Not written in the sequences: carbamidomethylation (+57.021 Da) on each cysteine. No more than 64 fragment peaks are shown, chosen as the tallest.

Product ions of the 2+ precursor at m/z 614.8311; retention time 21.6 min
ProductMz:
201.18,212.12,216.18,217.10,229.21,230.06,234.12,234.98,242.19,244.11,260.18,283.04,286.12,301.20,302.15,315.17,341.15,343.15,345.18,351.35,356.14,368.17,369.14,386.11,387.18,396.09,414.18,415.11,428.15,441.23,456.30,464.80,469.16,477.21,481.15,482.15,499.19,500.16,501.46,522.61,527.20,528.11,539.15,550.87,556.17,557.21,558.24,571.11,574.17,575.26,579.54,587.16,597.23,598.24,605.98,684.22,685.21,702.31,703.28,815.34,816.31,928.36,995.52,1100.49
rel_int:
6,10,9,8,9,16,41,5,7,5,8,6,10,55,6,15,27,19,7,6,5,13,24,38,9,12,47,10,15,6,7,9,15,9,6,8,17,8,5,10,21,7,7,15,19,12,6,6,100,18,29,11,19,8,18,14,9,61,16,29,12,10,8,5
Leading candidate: AGGDLIKPNESK (very high)
Mods: none; Calculated mass: 1227.6459 Da; Precursor error: +1.4 ppm; Bond coverage: 8 of 11; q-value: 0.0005; Source protein: Dipeptide-binding protein DppE (dppE, P26906); Protein positions: 359-370; Termini: one end was not made by the enzyme
Marked peaks:
234.12 → y2
283.04 → b4-H2O
301.20 → b4
345.18 → y3-H2O
386.11 → a5
396.09 → b5-H2O
414.18 → b5
415.11 → b5+i
464.80 → y8^2
477.21 → y4
499.19 → a6
527.20 → b6
528.11 → b6+i
550.87 → y10^2
556.17 → y5-H2O
574.17 → y5
575.26 → y5+i
579.54 → y11^2
605.98 → precursor-H2O^2
702.31 → y6
703.28 → y6+i
815.34 → y7
816.31 → y7+i
928.36 → y8
995.52 → b10
1100.49 → y10

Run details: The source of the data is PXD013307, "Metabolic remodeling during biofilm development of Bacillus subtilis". Sample organism: Bacillus subtilis subsp. subtilis NCIB 3610 = ATCC 6051 = DSM 10. Sample details: strain: NCIB 3610; material: pellicle biofilm cells; time: 32 h. For digestion, trypsin was used. The fragmentation method was HCD. Fragment masses are of low resolution, good to about 0.5 m/z.